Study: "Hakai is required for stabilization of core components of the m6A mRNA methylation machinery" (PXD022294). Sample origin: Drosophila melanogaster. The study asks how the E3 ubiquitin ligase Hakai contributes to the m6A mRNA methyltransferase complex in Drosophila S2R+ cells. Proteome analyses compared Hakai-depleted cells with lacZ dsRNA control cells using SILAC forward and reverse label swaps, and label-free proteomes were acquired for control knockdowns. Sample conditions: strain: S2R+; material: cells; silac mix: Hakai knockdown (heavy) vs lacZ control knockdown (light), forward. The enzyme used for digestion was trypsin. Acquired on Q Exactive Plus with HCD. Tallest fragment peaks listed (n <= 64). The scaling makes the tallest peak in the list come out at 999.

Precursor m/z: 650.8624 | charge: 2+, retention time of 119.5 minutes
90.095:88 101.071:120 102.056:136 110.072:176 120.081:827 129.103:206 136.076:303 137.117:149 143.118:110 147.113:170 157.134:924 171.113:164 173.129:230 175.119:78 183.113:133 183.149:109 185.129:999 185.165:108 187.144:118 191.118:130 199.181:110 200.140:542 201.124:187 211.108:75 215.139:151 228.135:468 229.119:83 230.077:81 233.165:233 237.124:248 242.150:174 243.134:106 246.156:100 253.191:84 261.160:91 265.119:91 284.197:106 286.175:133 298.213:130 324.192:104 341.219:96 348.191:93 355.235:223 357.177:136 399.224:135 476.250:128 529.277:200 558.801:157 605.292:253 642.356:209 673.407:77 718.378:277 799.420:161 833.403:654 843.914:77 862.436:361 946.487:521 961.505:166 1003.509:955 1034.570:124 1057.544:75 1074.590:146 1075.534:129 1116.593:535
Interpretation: AILGLDLEQYR[Label:13C(6)15N(4)]
Confidence: firm
Also possible: none in contention
PTMs: a heavy SILAC label on R11
Intensity explained: 52%
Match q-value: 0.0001
Observed mass: 1299.710 Da
Residues the ladder does not order: A1-I2
Fragment annotation: 101.071 immonium Q | 102.056 immonium E | 136.076 immonium Y | 143.118 int LG-CO | 157.134 a2 | 171.113 int LG | 185.129 b2 | 201.124 int LD-CO | 215.139 int LE-CO | 229.119 int LD | 243.134 int LE | 284.197 int ILG | 298.213 b3 | 348.191 y2 | 355.235 b4 | 399.224 int LGLD | 476.250 y3 | 558.801 y9²⁺ | 605.292 y4 | 718.378 y5 | 833.403 y6 | 946.487 y7 | 1003.509 y8 | 1116.593 b10